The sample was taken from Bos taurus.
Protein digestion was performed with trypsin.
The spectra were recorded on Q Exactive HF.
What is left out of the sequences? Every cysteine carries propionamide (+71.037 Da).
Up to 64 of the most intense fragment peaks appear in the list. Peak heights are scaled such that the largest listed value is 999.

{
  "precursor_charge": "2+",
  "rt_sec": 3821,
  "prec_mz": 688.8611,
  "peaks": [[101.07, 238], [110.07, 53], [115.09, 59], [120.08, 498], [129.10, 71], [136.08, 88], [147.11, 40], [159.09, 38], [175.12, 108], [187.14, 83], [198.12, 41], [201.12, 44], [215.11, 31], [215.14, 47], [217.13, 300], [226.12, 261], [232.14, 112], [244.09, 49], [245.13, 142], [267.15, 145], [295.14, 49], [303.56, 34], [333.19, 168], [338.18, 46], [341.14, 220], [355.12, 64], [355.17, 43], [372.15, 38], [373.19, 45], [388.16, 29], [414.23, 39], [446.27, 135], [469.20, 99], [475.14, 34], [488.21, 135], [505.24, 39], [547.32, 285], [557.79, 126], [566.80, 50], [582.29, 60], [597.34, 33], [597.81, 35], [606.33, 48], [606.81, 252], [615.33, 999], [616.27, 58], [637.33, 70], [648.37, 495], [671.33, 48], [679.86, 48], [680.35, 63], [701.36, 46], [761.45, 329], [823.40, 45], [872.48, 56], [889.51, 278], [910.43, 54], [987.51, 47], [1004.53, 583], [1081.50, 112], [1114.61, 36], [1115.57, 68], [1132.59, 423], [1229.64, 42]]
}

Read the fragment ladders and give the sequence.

The precursor, m/z 688.8611 with charge state 2+, has neutral mass 1375.708 Da.

y-ion series, C-terminus onward, starting at 19.018 (water plus a proton):
y1 175.12: +156.10 = R
y2 232.14: +57.02 = G
y3 333.19: +101.05 = T
y4 446.27: +113.08 = L/I
y5 547.32: +101.05 = T
y6 648.37: +101.05 = T
y7 761.45: +113.08 = L/I
y8 889.51: +128.06 = Q
y9 1004.53: +115.02 = D
y10 1132.59: +128.06 = Q
y11 1229.64: +97.05 = P
From the last y ion to the whole peptide (MH+): 147.07 = F

In the b series, reading runs from the N-terminus and begins at a proton (1.007):
b2 245.13: +244.12 = a gap (could be F + P, or L/I + M, in either order)
b3 373.19: +128.06 = Q
b4 488.21: +115.02 = D
b5 616.27: +128.06 = Q

The matched peptide reads FPQDQLTTLTGR and has a calculated mass of 1375.710 Da. The ladders do not distinguish L from I.

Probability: 0.99
Explained peaks:
615.33	y11^2
1004.53	y9
120.08	immonium F
648.37	y6
1132.59	y10
761.45	y7
217.13	a2
547.32	y5
889.51	y8
226.12	PQ internal
606.81	y11-17^2
101.07	immonium Q
341.14	PQD internal
333.19	y3
245.13	b2
446.27	y4
488.21	b4
557.79	y10-18^2
232.14	y2
175.12	y1
469.20	PQDQ internal
187.14	LT-28 internal
1115.57	y10-17
680.35	precursor-17^2
582.29	PQDQL internal
616.27	b5
872.48	y8-17
566.80	y10^2
244.09	QD internal
679.86	precursor-18^2
606.33	y11-18^2
987.51	y9-17
215.14	LT internal
373.19	b3
355.17	b3-18
1229.64	y11
198.12	PQ-28 internal
372.15	QDQ internal
215.11	y2-17